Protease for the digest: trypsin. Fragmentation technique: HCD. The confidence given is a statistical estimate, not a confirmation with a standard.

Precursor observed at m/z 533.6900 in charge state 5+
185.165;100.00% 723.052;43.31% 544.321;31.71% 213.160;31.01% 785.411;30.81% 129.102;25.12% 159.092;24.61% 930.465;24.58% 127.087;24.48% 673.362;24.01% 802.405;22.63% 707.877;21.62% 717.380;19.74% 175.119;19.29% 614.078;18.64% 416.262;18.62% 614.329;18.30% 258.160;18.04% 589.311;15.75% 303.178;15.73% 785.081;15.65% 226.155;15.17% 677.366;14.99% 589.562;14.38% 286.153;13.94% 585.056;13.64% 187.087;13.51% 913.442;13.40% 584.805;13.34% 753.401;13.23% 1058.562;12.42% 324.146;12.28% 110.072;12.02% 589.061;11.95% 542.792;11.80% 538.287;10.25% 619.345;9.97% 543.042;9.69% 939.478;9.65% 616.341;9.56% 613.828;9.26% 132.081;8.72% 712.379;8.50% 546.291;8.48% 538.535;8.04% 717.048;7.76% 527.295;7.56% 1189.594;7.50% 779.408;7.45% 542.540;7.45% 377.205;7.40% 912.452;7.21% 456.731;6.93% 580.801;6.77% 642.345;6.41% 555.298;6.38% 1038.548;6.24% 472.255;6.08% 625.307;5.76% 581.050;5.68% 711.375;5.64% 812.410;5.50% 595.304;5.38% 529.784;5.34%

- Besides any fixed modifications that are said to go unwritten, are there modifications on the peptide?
  Modifications to report: none.

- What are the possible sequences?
  VLVWHTRTEKPKMKQEEQLQR (0.90)

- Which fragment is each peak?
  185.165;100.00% [a2] 723.052;43.31% [y17(3+)] 544.321;31.71% [y4] 213.160;31.01% [b2] 785.411;30.81% [y18(3+) isotope] 129.102;25.12% [?] 159.092;24.61% [imm W] 930.465;24.58% [y7] 127.087;24.48% [?] 673.362;24.01% [y5] 802.405;22.63% [y6] 707.877;21.62% [y11(2+)] 717.380;19.74% [?] 175.119;19.29% [y1] 614.078;18.64% [?] 416.262;18.62% [y3] 614.329;18.30% [?] 258.160;18.04% [?] 589.311;15.75% [?] 303.178;15.73% [y2] 785.081;15.65% [y18(3+)] 226.155;15.17% [internal KP] 677.366;14.99% [y16(3+)] 589.562;14.38% [?] 286.153;13.94% [y2-NH3] 585.056;13.64% [?] 187.087;13.51% [?] 913.442;13.40% [y7-NH3] 584.805;13.34% [?] 753.401;13.23% [?] 1058.562;12.42% [y8] 324.146;12.28% [internal WH] 110.072;12.02% [imm H] 589.061;11.95% [?] 542.792;11.80% [?] 538.287;10.25% [?] 619.345;9.97% [?] 543.042;9.69% [?] 939.478;9.65% [?] 616.341;9.56% [?] 613.828;9.26% [?] 132.081;8.72% [?] 712.379;8.50% [?] 546.291;8.48% [?] 538.535;8.04% [?] 717.048;7.76% [?] 527.295;7.56% [y4-NH3] 1189.594;7.50% [y9] 779.408;7.45% [?] 542.540;7.45% [?] 377.205;7.40% [?] 912.452;7.21% [y7-H2O] 456.731;6.93% [y7-H2O(2+)] 580.801;6.77% [?] 642.345;6.41% [?] 555.298;6.38% [?] 1038.548;6.24% [?] 472.255;6.08% [y11(3+)] 625.307;5.76% [?] 581.050;5.68% [?] 711.375;5.64% [?] 812.410;5.50% [?] 595.304;5.38% [y9(2+)] 529.784;5.34% [y8(2+)]

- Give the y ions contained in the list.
  y1, y2, y3, y4, y5, y6, y7, y8, y9, y11, y16, y17 and y18.